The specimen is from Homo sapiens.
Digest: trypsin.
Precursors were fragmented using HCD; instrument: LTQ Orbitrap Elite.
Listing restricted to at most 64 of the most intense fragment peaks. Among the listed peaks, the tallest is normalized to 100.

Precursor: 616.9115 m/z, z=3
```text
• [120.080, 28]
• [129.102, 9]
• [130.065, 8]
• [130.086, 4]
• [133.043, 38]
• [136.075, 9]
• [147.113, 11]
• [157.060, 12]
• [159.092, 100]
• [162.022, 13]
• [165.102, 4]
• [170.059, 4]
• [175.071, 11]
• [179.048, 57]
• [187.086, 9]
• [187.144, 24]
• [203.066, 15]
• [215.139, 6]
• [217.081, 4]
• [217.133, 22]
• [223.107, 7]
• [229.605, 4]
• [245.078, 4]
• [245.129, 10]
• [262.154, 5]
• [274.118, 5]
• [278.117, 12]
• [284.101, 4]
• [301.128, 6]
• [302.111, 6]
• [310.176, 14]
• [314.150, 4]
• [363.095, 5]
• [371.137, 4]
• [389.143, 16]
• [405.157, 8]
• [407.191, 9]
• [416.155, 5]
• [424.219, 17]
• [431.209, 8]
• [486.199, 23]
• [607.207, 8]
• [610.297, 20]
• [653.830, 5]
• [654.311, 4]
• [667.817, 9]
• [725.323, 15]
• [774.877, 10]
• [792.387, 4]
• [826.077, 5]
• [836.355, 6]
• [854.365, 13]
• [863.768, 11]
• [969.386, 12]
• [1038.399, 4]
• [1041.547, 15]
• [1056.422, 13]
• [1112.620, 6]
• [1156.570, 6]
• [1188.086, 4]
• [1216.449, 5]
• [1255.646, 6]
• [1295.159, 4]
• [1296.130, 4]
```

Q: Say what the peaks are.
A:
m/z 147.113: y_1+
m/z 310.176: y_2+
m/z 424.219: y_3+
m/z 610.297: y_4+
m/z 725.323: y_5+
m/z 854.365: y_6+
m/z 969.386: y_7+
m/z 1056.422: y_8+
m/z 1216.449: y_9+
m/z 203.066: b_2+
m/z 389.143: b_3+
m/z 486.199: b_4+
m/z 129.102: y_1-H2O+
m/z 130.086: y_1-NH3+
m/z 407.191: y_3-NH3+
m/z 836.355: y_6-H2O+
m/z 1038.399: y_8-H2O+
m/z 371.137: b_3-H2O+
m/z 175.071: a_2+
m/z 217.081: internal DE-CO
m/z 217.133: internal PF-CO
m/z 245.078: internal DE
m/z 245.129: internal PF
m/z 274.118: internal DW-CO
m/z 301.128: internal WN
m/z 302.111: internal DW
m/z 363.095: internal C(cam)SD
m/z 405.157: internal PFC(cam)
m/z 416.155: internal DWN
m/z 431.209: internal WPF
m/z 120.080: imm F
m/z 133.043: imm C(cam)
m/z 136.075: imm Y
m/z 159.092: imm W

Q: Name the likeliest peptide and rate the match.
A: SDWPFC(cam)SDEDWNYK, probability 99%

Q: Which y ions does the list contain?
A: y1, y2, y3, y4, y5, y6, y7, y8 and y9.